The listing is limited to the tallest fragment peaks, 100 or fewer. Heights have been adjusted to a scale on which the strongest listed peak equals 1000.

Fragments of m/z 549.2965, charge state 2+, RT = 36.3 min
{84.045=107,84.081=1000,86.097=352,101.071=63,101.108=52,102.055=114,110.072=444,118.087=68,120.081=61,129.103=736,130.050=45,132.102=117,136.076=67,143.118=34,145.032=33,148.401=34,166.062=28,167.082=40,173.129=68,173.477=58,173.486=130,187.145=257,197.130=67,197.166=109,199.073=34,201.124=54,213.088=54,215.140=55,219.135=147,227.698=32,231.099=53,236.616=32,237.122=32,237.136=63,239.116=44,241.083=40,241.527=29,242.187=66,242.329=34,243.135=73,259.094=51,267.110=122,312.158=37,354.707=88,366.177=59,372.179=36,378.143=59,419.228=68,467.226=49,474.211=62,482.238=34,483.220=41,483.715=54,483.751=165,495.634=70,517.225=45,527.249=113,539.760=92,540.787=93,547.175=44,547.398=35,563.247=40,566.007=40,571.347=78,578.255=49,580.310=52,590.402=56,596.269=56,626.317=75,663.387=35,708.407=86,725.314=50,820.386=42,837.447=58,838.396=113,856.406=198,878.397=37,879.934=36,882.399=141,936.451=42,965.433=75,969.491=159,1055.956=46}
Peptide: KLTEVHEEL
Confidence: very high
Modifications: none; Chemical formula: C48H80N12O17; Calculated monoisotopic mass: 1096.5764 Da; Precursor mass error: +1.8 ppm; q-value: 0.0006; Protein match: Protein Hook homolog 1 (HOOK1, Q9UJC3); Location: 556-564; Taxon: Homo sapiens
Annotation:
Imm-E-18 84.045
Imm-K-17 84.081
Imm-L/I 86.097
a1 101.108
Imm-E 102.055
Imm-H 110.072
y1 132.102
b2 242.187
y2-18 243.135
b6^2 354.707
int. EVH 366.177
y3-18 372.179
b7^2 419.228
int. TEVH 467.226
b8^2 483.751
y4 527.249
precursor-17^2 540.787
b5 571.347
y5 626.317
b6 708.407
b7 837.447
y7-18 838.396
y7 856.406
y8 969.491

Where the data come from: Sample: Homo sapiens. Sample conditions: run type: fraction series; strain: SK-N-MC expressing HLA-A*02:01; material: cells; health: Ewing sarcoma; treatment: interferon gamma; dose: 100 IU/mL; time: 24 h; extract: HLA class I peptides (bb7.2 immunoprecipitation); fraction: 1. Take into account that no protease digestion was applied to these peptides. Fragmentation: HCD; instrument: Orbitrap Fusion.